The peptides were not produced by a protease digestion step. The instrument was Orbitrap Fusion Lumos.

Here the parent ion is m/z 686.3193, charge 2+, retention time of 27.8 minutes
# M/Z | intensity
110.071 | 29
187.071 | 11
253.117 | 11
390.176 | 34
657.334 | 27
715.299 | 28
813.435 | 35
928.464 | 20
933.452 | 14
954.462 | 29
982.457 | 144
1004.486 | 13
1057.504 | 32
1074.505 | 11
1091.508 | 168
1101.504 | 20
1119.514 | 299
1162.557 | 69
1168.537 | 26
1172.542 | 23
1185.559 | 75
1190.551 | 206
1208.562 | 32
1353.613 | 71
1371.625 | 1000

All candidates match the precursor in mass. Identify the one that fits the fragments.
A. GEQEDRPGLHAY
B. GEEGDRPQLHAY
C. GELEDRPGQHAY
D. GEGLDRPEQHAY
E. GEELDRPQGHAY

GEQEDRPGLHAY, listed as A.

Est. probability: 99%
Fragment matches:
parent: 1371.625
b10: 1119.514
b11: 1190.551
b9: 982.457
y10: 1185.559
a11: 1162.557
y7: 813.435
y3: 390.176
y9: 1057.504
imm H: 110.071
a9: 954.462
b6: 715.299
y6: 657.334
y10-NH3: 1168.537
b11-H2O: 1172.542
b10-H2O: 1101.504
y8: 928.464
y2: 253.117
b2: 187.071